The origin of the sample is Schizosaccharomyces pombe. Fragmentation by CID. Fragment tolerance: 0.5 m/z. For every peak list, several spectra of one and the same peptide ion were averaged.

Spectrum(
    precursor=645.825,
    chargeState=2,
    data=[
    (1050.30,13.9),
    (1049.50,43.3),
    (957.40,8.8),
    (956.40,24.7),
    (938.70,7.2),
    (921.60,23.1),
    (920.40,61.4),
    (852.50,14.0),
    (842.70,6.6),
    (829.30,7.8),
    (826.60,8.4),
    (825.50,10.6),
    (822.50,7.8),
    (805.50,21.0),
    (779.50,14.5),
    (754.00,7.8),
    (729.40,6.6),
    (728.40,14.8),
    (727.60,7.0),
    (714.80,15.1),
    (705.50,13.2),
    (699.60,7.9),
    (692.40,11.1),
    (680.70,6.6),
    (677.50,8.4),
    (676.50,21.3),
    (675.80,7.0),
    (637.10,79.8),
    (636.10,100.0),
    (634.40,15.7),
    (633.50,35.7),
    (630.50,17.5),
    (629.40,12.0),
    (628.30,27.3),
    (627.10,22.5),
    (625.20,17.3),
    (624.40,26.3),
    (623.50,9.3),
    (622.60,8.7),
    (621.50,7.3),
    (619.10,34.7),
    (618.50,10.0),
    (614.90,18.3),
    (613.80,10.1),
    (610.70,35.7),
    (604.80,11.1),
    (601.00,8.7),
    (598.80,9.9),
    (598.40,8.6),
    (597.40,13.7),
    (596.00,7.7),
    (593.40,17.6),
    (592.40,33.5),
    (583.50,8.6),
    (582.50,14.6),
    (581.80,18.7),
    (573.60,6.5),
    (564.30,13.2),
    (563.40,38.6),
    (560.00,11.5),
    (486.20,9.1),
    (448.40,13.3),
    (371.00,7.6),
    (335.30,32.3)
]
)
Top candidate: AGIEDELDITSK, probability 0.99
Monoisotopic mass: 1289.6351 Da | Backbone bonds with an ion: 9 of 11 | From protein: U4/U5/U6 small nuclear ribonucleoprotein prp3 (prp3, Q09856) | Stretches of unproven order: T10-K12
Fragment ions: 920.40 y8, 1049.50 y9, 563.40 y5, 610.70 y11^2+, 335.30 y3, 956.40 b9, 921.60 y8 isotope, 676.50 y6, 805.50 y7, 581.80 y10^2+, 728.40 b7, 1050.30 y9 isotope, 597.40 b6-18, 448.40 y4, 564.30 y5 isotope, 825.50 b8-18, 486.20 b5, 957.40 b9 isotope, 677.50 y6 isotope, 371.00 b4, 729.40 b7 isotope